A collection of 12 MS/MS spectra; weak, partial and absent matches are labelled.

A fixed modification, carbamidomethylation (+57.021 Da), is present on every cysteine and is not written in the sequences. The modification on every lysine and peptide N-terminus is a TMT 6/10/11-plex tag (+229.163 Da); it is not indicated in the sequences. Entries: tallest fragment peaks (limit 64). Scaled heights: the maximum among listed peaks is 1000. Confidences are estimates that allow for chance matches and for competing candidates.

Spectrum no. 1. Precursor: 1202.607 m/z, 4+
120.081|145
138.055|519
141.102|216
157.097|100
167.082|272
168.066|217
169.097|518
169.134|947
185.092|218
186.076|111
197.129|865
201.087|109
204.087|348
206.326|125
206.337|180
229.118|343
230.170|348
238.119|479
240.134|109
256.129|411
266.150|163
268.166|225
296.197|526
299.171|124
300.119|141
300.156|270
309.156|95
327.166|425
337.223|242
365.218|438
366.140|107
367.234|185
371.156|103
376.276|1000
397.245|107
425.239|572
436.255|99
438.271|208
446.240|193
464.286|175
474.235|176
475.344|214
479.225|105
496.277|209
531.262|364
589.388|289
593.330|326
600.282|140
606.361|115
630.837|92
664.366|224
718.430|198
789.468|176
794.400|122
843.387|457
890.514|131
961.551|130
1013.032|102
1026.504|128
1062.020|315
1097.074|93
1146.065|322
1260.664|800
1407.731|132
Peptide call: unknown

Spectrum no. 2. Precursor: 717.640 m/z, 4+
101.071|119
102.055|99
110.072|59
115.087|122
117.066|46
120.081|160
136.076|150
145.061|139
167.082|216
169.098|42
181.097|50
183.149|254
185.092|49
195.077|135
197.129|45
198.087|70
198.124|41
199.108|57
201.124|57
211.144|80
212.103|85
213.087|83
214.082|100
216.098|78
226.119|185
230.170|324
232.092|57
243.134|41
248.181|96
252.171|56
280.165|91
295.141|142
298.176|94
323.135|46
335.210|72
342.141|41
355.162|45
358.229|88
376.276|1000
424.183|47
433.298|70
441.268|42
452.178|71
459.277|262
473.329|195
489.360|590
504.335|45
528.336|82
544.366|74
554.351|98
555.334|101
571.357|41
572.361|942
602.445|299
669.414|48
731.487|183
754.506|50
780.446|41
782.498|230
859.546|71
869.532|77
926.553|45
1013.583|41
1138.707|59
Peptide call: no reliable match

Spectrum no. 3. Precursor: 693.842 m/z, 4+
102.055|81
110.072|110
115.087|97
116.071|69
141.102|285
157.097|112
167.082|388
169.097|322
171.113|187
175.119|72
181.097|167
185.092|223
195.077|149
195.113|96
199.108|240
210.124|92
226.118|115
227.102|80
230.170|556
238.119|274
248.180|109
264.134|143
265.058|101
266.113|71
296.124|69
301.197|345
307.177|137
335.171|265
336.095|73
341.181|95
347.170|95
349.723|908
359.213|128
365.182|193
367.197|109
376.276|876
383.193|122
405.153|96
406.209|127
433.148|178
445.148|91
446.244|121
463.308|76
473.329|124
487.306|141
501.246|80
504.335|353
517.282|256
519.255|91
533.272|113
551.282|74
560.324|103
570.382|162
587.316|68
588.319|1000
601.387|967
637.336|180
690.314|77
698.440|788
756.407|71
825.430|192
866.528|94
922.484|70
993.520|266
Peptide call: unknown

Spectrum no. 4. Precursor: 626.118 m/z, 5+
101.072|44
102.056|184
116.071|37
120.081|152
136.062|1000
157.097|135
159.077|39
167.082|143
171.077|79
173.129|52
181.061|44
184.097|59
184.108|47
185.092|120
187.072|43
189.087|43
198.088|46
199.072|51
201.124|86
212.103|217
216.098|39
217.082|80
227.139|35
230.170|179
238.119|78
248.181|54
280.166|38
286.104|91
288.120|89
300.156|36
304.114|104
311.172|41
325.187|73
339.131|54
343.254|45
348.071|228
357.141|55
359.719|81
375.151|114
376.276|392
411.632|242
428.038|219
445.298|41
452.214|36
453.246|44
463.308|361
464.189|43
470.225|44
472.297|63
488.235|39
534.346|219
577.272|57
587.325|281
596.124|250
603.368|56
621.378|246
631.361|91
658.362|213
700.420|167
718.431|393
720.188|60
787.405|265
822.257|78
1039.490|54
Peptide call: no confident match

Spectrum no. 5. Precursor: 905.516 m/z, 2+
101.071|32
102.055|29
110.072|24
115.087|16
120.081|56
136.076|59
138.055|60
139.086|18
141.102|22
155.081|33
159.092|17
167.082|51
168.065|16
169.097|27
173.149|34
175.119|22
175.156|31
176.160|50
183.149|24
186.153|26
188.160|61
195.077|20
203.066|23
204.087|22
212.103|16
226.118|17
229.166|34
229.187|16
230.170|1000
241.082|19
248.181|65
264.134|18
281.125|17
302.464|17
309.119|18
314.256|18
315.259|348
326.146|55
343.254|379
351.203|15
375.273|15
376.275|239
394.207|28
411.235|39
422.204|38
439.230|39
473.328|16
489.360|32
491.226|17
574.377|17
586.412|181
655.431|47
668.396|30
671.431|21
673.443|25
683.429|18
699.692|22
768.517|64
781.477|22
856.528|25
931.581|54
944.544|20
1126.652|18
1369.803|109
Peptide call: IPGGNIYIS(ph)PLK (99%)
Chemical formula: C76[13C]8H139N16[15N]2O23P
Explained intensity: 70%
Organism: Homo sapiens
Peaks accounted for: 136.076 -> immonium Y | 155.081 -> internal PG | 212.103 -> internal PGG | 230.170 -> tag ion | 315.259 -> a1 | 326.146 -> internal PGGN | 343.254 -> b1 | 376.275 -> y1 | 439.230 -> internal PGGNI | 489.360 -> y2 | 491.226 -> internal IS(ph)PL | 586.412 -> y3 | 655.431 -> y4-H3PO4 | 668.396 -> b5 | 768.517 -> y5-H3PO4 | 781.477 -> b6 | 856.528 -> precursor-H3PO4++ | 931.581 -> y6-H3PO4 | 944.544 -> b7 | 1126.652 -> b9-H3PO4 | 1369.803 -> y11-H3PO4

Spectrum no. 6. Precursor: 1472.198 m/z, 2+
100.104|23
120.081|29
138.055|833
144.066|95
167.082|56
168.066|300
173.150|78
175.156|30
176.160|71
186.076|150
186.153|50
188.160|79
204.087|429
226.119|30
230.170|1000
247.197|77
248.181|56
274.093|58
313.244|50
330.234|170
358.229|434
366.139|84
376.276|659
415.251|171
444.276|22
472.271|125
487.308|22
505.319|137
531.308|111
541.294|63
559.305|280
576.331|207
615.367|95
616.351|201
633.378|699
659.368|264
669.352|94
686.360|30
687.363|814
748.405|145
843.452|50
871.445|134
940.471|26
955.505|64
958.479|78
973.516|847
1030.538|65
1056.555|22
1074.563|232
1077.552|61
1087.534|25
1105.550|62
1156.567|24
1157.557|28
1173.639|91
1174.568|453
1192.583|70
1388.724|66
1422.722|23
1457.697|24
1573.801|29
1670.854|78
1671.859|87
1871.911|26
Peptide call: not identified

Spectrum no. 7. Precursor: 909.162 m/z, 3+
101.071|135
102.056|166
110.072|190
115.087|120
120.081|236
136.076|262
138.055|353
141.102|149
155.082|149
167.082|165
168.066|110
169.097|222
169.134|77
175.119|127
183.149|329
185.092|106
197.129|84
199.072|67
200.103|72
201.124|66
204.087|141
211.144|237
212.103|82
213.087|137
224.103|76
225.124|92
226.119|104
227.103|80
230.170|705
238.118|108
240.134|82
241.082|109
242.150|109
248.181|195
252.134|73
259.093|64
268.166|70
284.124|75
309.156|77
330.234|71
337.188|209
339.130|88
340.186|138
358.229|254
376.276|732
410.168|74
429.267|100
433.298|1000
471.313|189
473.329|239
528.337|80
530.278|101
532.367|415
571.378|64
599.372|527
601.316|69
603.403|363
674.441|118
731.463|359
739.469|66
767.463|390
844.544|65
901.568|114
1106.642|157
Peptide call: QLQPAPLEPLGS(ph)PDAGLGAAVGK isolated at M+1 (99%)
Chemical formula: C113[13C]8H201N28[15N]2O38P
Explained intensity: 66%
Organism: Homo sapiens
Peaks accounted for: 101.071 -> immonium Q | 102.056 -> immonium E | 141.102 -> internal PA-CO | 169.097 -> internal PA | 183.149 -> internal PL-CO | 185.092 -> internal PD-CO | 200.103 -> internal GAA | 211.144 -> internal PL | 213.087 -> internal PD | 226.119 -> internal QP | 227.103 -> internal EP | 230.170 -> tag ion | 242.150 -> internal LQ | 268.166 -> internal PLG | 284.124 -> internal PDA | 330.234 -> a1 | 340.186 -> internal PLE | 358.229 -> b1 | 376.276 -> y1 | 433.298 -> y2 | 471.313 -> b2 | 532.367 -> y3 | 571.378 -> a3 | 599.372 -> b3 | 603.403 -> y4 | 674.441 -> y5 | 731.463 -> y6 | 739.469 -> a5 | 767.463 -> b5 | 844.544 -> y7 | 901.568 -> y8 | 1106.642 -> b8

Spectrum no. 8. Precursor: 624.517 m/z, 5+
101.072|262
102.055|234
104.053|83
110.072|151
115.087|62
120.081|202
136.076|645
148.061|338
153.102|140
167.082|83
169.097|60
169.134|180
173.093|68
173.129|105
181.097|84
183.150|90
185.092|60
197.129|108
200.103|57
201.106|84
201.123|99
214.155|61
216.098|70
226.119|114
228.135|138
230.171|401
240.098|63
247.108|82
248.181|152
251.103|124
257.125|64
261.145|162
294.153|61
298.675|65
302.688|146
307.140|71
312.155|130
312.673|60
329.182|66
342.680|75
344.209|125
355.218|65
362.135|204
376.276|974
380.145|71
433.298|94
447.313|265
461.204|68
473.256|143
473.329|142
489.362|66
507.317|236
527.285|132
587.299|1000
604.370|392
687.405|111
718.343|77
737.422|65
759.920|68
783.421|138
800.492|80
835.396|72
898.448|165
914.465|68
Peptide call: no confident match

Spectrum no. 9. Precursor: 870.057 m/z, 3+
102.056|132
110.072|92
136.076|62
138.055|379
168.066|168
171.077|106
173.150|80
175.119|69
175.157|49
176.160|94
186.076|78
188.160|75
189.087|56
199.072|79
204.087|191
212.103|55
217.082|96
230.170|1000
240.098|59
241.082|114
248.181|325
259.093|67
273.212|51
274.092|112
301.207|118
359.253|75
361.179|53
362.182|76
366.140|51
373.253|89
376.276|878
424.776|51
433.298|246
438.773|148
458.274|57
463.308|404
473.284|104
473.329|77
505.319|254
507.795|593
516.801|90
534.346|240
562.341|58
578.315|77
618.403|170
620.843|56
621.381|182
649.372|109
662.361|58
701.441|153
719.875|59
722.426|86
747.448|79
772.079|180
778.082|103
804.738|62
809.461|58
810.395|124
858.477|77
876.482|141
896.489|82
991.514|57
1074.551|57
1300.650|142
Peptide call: ASKMS(ph)S(ph)PET(ph)DEEIEK (98%)
Chemical formula: C92[13C]12H176N20[15N]3O45P3S
Explained intensity: 38%
Organism: Homo sapiens
Peaks accounted for: 102.056 -> immonium E | 230.170 -> tag ion | 273.212 -> a1 | 301.207 -> b1 | 359.253 -> y1-NH3 | 373.253 -> b3++ | 376.276 -> y1 | 438.773 -> b4++ | 473.284 -> b5-H3PO4++ | 505.319 -> y2 | 618.403 -> y3 | 747.448 -> y4 | 858.477 -> y5-H2O | 876.482 -> y5 | 991.514 -> y6 | 1074.551 -> y7-H3PO4 | 1300.650 -> y9-H3PO4

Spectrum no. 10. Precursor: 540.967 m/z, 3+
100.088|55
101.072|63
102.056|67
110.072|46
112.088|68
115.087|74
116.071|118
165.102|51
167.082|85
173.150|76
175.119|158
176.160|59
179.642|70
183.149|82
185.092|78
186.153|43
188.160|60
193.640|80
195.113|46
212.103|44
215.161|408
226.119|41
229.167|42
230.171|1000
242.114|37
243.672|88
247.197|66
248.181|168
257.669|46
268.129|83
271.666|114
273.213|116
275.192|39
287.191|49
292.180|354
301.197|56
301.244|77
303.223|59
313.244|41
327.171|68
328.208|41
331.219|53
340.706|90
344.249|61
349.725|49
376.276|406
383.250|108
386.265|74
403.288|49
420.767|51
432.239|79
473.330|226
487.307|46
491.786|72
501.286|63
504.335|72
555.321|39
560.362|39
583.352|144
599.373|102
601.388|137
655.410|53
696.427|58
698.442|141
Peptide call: RSS(ph)LPPNSPK (60%); RS(ph)SLPPNSPK (30%); RSSLPPNS(ph)PK (5%)
Organism: Homo sapiens
Peaks accounted for (top candidate): 112.088 -> immonium R-NH3 | 193.640 -> b1++ | 230.171 -> tag ion | 271.666 -> b3-H3PO4++ | 328.208 -> b4-H3PO4++ | 376.276 -> y1 | 473.330 -> y2 | 560.362 -> y3 | 655.410 -> b4-H3PO4

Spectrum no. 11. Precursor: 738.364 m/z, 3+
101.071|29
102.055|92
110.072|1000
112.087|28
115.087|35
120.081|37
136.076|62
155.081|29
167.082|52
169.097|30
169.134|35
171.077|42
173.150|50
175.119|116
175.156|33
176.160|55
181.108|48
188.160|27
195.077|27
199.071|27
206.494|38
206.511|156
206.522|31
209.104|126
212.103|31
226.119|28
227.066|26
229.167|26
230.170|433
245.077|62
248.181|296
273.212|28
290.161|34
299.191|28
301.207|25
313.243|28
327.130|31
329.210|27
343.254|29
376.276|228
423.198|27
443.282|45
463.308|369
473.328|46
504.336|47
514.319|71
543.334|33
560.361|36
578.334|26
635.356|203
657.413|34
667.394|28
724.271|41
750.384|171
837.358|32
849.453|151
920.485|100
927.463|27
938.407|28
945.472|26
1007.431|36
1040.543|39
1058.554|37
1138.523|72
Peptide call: S(ph)EESLTSLHAVDGDSK (85%); SEES(ph)LTSLHAVDGDSK (15%)
Chemical formula: C84[13C]8H152N21[15N]2O37P
Explained intensity: 61%
Organism: Homo sapiens
Peaks accounted for (top candidate): 102.055 -> immonium E | 110.072 -> immonium H | 181.108 -> internal HA-CO | 209.104 -> internal HA | 230.170 -> tag ion | 376.276 -> y1 | 423.198 -> internal HAVD | 463.308 -> y2 | 578.334 -> y3 | 635.356 -> y4 | 724.271 -> b4-H2O | 750.384 -> y5 | 837.358 -> b5-H2O | 849.453 -> y6 | 920.485 -> y7 | 938.407 -> b6-H2O | 945.472 -> b7-H3PO4 | 1058.554 -> b8-H3PO4 | 1138.523 -> b8-H2O

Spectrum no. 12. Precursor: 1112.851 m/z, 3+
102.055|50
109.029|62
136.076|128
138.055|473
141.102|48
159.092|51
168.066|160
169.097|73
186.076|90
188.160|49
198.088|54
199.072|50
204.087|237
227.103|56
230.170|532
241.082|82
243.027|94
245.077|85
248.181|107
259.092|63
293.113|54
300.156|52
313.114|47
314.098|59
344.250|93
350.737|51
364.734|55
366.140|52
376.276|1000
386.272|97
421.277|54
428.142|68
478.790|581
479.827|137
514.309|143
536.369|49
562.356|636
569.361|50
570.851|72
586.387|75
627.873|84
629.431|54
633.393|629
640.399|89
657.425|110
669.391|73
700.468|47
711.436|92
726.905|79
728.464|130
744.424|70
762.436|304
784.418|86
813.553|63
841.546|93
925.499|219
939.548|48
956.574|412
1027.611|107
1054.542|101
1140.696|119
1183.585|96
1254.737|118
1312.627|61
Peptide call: RSLAALDALNT(ph)DDENDEEEYEAWK isolated at M+1 (98%)
Chemical formula: C134[13C]8H218N33[15N]2O55P
Explained intensity: 77%
Organism: Homo sapiens
Peaks accounted for: 102.055 -> immonium E | 136.076 -> immonium Y | 159.092 -> immonium W | 230.170 -> tag ion | 241.082 -> internal EE-H2O | 245.077 -> internal DE | 259.092 -> internal EE | 293.113 -> internal EY | 300.156 -> internal ALD | 364.734 -> b5++ | 376.276 -> y1 | 386.272 -> b1 | 421.277 -> b6++ | 478.790 -> b7++ | 514.309 -> b8++ | 562.356 -> y2 | 569.361 -> b3-NH3 | 570.851 -> b9++ | 586.387 -> b3 | 627.873 -> b10++ | 629.431 -> a4 | 633.393 -> y3 | 640.399 -> b4-NH3 | 657.425 -> b4 | 669.391 -> b11-H3PO4++ | 700.468 -> a5 | 711.436 -> b5-NH3 | 726.905 -> b12-H3PO4++ | 728.464 -> b5 | 744.424 -> y4-H2O | 762.436 -> y4 | 784.418 -> b13-H3PO4++ | 813.553 -> a6 | 841.546 -> b6 | 925.499 -> y5 | 939.548 -> b7-NH3 | 956.574 -> b7 | 1027.611 -> b8 | 1054.542 -> y6 | 1140.696 -> b9 | 1183.585 -> y7 | 1254.737 -> b10 | 1312.627 -> y8

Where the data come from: The origin of the sample is Homo sapiens. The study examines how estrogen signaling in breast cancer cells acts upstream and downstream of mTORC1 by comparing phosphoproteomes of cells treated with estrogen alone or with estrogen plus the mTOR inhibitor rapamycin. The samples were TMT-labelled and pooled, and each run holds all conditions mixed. Run on Q Exactive.